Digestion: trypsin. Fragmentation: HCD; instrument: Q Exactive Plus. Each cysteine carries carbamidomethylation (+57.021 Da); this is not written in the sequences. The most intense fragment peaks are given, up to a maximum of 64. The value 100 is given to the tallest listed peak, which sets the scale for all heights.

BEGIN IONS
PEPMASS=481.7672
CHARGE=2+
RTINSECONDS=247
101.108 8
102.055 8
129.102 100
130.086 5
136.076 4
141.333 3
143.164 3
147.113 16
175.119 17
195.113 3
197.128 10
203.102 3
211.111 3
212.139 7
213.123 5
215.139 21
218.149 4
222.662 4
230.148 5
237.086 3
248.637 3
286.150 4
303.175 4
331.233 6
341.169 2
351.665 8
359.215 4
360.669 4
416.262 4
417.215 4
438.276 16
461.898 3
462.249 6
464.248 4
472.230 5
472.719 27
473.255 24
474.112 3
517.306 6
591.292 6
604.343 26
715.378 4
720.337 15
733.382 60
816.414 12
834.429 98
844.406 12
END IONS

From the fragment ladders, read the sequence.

The uncharged mass of the precursor at m/z 481.7672 (2+) is 961.520 Da.

y series, C-terminal residue first, counted from water plus a proton (19.018):
y1 175.119: +156.101 = R
y2 303.175: +128.056 = Q
y3 416.262: +113.087 = L/I
y4 517.306: +101.044 = T
y5 604.343: +87.037 = S
y6 733.382: +129.039 = E
y7 834.429: +101.047 = T
MH+ exceeds the last y ion by 128.10, corresponding to K

Matched to KTESTLQR, 961.519 Da calc. The steps do not tell L from I, so the letters chosen there are not shown by the ladders.

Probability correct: 99%
Peaks accounted for: 834.429: y7, 733.382: y6, 604.343: y5, 473.255: prec-NH3++, 215.139: internal TL, 175.119: y1, 816.414: y7-H2O, 197.128: internal TL-H2O, 102.055: immonium E, 101.108: a1, 212.139: b2-H2O, 517.306: y4, 213.123: b2-NH3, 230.148: b2, 303.175: y2, 286.150: y2-NH3, 715.378: y6-H2O, 416.262: y3